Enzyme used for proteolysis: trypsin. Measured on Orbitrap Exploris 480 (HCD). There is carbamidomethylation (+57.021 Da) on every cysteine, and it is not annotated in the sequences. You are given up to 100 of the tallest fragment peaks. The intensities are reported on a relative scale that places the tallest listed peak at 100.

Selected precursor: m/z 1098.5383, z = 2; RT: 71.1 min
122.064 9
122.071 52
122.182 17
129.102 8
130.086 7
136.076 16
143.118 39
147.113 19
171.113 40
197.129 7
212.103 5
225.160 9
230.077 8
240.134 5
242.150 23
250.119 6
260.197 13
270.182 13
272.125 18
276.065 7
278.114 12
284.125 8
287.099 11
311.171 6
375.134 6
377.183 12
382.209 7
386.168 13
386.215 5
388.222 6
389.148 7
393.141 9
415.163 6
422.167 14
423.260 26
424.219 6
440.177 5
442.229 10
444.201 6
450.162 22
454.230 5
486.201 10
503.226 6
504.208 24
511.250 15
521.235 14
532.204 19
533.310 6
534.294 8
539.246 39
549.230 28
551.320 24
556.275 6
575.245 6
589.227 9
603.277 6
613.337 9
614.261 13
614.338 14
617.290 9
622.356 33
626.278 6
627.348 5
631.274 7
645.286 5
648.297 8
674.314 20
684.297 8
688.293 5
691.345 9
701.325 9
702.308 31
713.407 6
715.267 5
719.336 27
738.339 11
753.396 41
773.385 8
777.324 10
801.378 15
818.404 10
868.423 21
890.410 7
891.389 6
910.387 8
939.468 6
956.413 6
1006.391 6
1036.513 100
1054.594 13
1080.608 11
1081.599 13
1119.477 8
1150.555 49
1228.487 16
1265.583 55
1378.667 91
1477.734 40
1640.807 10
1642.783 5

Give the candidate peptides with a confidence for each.
GIVGDNYVLDNPADMAQYLK (prob. 99%)

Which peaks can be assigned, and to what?
ion	m/z
y9	1036.513
y12	1378.667
y11	1265.583
y10	1150.555
y6	753.396
b2	171.113
y13	1477.734
a2	143.118
b6-NH3	539.246
y5	622.356
b7-NH3	702.308
b7	719.336
y3	423.260
y4	551.320
int(GDNY)	450.162
y7	868.423
y1	147.113
int(VGD)	272.125
immonium Y	136.076
b8-NH3	801.378
y2	260.197
int(VGDN)	386.168
b3	270.182
int(PADMAQ)	614.261
int(NY)	278.114
int(NYV)	377.183
int(GDN)	287.099
b8	818.404
y14	1640.807
int(PADMA)	486.201
b5	442.229
b7-H2O	701.325
int(DNY)	393.141
a7	691.345
y4-NH3	534.294
int(PAD)	284.125
int(DN)	230.077
y1-H2O	129.102
y1-NH3	130.086
int(ADMA)	389.148
y8	939.468
y4-H2O	533.310
b6	556.275
int(NY-CO)	250.119
b5-H2O	424.219
int(PADM)	415.163
int(NP)	212.103

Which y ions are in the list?
y1, y2, y3, y4, y5, y6, y7, y8, y9, y10, y11, y12, y13 and y14.

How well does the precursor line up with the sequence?
Error in ppm: +2.4 (calculated m/z 1098.5357).

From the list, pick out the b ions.
b2, b3, b5, b6, b7 and b8.

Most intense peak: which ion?
Assignment for m/z 1036.513: y9, i.e. the last 9 residues (PADMAQYLK), charge 1+.